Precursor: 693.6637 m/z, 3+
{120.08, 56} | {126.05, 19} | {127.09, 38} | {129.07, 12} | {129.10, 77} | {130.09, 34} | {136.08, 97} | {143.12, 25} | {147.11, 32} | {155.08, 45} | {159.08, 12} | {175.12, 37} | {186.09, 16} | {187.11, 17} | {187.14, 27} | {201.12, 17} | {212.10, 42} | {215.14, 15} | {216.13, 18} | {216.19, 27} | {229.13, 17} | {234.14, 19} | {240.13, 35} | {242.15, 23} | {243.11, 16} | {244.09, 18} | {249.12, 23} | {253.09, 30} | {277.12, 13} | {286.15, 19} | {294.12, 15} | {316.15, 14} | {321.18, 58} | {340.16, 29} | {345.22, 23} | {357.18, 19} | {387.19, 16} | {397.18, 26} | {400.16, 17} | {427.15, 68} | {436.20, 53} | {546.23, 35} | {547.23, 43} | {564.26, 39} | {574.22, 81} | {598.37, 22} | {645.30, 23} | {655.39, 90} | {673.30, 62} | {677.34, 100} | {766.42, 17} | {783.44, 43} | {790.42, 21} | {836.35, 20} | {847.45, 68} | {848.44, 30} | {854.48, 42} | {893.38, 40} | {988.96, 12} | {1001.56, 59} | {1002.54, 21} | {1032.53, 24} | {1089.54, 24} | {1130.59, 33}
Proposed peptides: {"SSHDFVYGPGGQGILQDSSK": 0.99}
Mods: none | Calculated mass: 2077.9705 Da | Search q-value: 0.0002 | Neutral mass: 2077.969 Da | Cleavage: one end was not made by the enzyme | Order taken from the database: S1-D4, G11-Q12
Peak assignments:
{120.08, 56} "F immonium" | {126.05, 19} "?" | {127.09, 38} "internal GP-CO" | {129.07, 12} "?" | {129.10, 77} "y1-H2O+" | {130.09, 34} "y1-NH3+" | {136.08, 97} "Y immonium" | {143.12, 25} "?" | {147.11, 32} "y1+" | {155.08, 45} "internal GP" | {159.08, 12} "?" | {175.12, 37} "?" | {186.09, 16} "internal GQ" | {187.11, 17} "?" | {187.14, 27} "?" | {201.12, 17} "?" | {212.10, 42} "internal GPG" | {215.14, 15} "?" | {216.13, 18} "y2-H2O+" | {216.19, 27} "?" | {229.13, 17} "?" | {234.14, 19} "y2+" | {240.13, 35} "?" | {242.15, 23} "internal LQ" | {243.11, 16} "internal GGQ" | {244.09, 18} "internal QD" | {249.12, 23} "?" | {253.09, 30} "internal HD" | {277.12, 13} "?" | {286.15, 19} "?" | {294.12, 15} "b3-H2O+" | {316.15, 14} "?" | {321.18, 58} "y3+" | {340.16, 29} "internal PGGQ" | {345.22, 23} "?" | {357.18, 19} "?" | {387.19, 16} "?" | {397.18, 26} "internal PGGQG" | {400.16, 17} "?" | {427.15, 68} "b4+" | {436.20, 53} "y4+" | {546.23, 35} "a5+" | {547.23, 43} "y5-NH3+" | {564.26, 39} "y5+" | {574.22, 81} "b5+" | {598.37, 22} "?" | {645.30, 23} "?" | {655.39, 90} "?" | {673.30, 62} "b6+" | {677.34, 100} "y6+" | {766.42, 17} "?" | {783.44, 43} "?" | {790.42, 21} "y7+" | {836.35, 20} "b7+" | {847.45, 68} "y8+" | {848.44, 30} "?" | {854.48, 42} "?" | {893.38, 40} "b8+" | {988.96, 12} "?" | {1001.56, 59} "?" | {1002.54, 21} "?" | {1032.53, 24} "y10+" | {1089.54, 24} "y11+" | {1130.59, 33} "?"

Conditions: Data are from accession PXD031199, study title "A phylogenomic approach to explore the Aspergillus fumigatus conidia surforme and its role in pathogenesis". The sample: material: conidial surface peptides (trypsin shaving); medium: potato dextrose agar. Cleavage enzyme: trypsin. The measurements were made on Q Exactive HF.